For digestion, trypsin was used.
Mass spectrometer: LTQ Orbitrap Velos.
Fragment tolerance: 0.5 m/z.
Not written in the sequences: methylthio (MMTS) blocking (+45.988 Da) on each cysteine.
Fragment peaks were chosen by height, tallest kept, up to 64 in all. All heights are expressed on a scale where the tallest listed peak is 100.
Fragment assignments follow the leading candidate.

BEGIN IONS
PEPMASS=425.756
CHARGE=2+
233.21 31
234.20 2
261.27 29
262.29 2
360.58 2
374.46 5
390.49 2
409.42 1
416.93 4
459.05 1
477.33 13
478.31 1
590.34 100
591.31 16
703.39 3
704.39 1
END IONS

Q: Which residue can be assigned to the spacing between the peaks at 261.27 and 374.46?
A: Gap: 113.19 | Match: leucine or isoleucine (L/I) | Residue mass: 113.08

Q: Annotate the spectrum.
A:
477.33  y5
590.34  y6 +L
703.39  y7 +L
261.27  b2 +FL
374.46  b3 +L
233.21  a2
416.93  parent-H2O(2+)
478.31  y5+i
591.31  y6+i

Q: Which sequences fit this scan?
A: FLLSAATK
Certainty: 0.99
Other candidates: -

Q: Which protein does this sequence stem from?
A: Uncharacterized protein (BEMITA_LOCUS8091, A0A9P0AEW0), residues 132 to 139.

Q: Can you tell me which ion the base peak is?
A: Ion y6 is the peak at m/z 590.34: the last 6 residues (LSAATK), charge 1+.

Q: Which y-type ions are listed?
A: y5, y6 and y7.

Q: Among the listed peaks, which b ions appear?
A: b2 and b3.